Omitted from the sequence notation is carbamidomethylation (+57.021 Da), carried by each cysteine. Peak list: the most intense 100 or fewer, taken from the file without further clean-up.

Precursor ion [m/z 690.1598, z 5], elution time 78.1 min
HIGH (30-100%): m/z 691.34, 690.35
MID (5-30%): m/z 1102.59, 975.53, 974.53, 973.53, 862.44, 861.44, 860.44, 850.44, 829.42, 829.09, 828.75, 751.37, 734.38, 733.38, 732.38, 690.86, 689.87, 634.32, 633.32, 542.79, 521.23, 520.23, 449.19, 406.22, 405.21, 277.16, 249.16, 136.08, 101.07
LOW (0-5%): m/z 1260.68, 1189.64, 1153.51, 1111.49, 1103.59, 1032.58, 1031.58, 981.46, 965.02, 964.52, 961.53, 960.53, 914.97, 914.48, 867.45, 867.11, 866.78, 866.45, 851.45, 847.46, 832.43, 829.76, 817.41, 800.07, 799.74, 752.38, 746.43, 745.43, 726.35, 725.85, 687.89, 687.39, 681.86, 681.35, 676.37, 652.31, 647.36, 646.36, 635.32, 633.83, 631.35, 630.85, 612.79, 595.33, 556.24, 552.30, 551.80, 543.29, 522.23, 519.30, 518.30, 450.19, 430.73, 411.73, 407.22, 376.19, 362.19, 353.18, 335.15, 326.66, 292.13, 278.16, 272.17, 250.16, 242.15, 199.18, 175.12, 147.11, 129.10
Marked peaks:
* 147.11 = y1
* 847.46 = y7
* 960.53 = y8
* 1031.58 = y9
* 1189.64 = y11
* 595.33 = y11²⁺
* 1260.68 = y12
* 630.85 = y12²⁺
* 687.39 = y13²⁺
* 964.52 = y18²⁺
* 799.74 = y22³⁺
* 828.75 = y23³⁺
* 866.45 = y24³⁺
* 242.15 = b2
* 652.31 = b6
* 326.66 = b6²⁺
* 751.37 = b7
* 376.19 = b7²⁺
* 850.44 = b8
* 129.10 = y1-H2O
* 832.43 = b8-H2O
* 862.44 = precursor⁴⁺
* 101.07 = Q immonium
* 631.35 = y12²⁺ isotope
* 687.89 = y13²⁺ isotope
* 752.38 = b7 isotope
* 800.07 = y22³⁺ isotope
* 829.09 = y23³⁺ isotope
* 829.42 = y23³⁺ 2nd isotope
* 829.76 = y23³⁺ 3rd isotope
* 851.45 = b8 isotope
* 866.78 = y24³⁺ isotope
* 867.11 = y24³⁺ 2nd isotope
* 867.45 = y24³⁺ 3rd isotope
* 961.53 = y8 isotope
* 965.02 = y18²⁺ isotope
* 1032.58 = y9 isotope
Assignment: LQGHTDVVISTACHPTENIIASAALENDKTIK, secure, 99%
Chemical formula: C147H244N42O51S | Monoisotopic mass: 3445.7511 Da | Intensity explained: 25% | Cleavages seen: 14 of 31 | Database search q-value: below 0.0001 | Neutral mass: 3445.763 Da
Likely co-fragmented peptide: IYQLQVLANCR (2+, m/z 689.37): y1 175.12, b2 277.16, y2 335.15, b3 405.21, y3 449.19, b4 518.30, y4 520.23, y5 633.32, b5 646.36, y6 732.38, b6 745.43, y7 860.44, y8 973.53

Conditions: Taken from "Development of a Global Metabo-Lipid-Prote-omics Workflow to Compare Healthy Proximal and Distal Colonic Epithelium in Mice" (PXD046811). The sample was sourced from Mus musculus. Sample conditions: genotype: wild type; health: healthy. Digestion of the proteins employed trypsin. Acquisition details: instrument Q Exactive HF-X, fragmentation HCD.